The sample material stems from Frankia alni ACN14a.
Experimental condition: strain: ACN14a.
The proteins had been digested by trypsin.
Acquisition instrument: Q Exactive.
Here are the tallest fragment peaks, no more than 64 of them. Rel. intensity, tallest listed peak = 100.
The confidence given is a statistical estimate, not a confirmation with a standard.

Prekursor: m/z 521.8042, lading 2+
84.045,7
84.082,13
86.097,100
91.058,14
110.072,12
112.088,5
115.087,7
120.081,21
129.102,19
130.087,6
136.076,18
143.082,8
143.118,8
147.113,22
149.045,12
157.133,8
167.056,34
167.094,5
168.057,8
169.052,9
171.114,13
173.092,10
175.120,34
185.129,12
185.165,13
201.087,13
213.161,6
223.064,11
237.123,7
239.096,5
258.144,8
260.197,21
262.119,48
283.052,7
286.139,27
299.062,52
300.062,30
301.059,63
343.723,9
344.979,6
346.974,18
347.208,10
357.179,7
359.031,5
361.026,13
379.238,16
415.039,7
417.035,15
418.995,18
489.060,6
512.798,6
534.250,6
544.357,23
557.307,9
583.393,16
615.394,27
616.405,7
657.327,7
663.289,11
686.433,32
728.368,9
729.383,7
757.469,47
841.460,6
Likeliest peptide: DGIAAAGAIKR 99%
PTMs: none; Chemical formula: C44H79N15O14; Theoretical neutral mass: 1041.5931 Da; Precursor mass error: +0.7 ppm; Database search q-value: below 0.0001; Source protein: Two-component system response regulator (FRAAL1751, Q0RPX6); Protein positions: 56-66; Taxon: Frankia alni; Observed mass: 1041.594 Da; Residues the ladder does not order: D1-I3, G7-K10
Identified fragments:
* 84.08 = immonium K-NH3
* 86.10 = immonium L/I
* 112.09 = immonium R-NH3
* 175.12 = y(1)+
* 258.14 = a(3)+
* 286.14 = b(3)+
* 343.72 = y(7)++
* 357.18 = b(4)+
* 379.24 = y(8)++
* 512.80 = parent-H2O++
* 544.36 = y(5)+
* 615.39 = y(6)+
* 686.43 = y(7)+
* 757.47 = y(8)+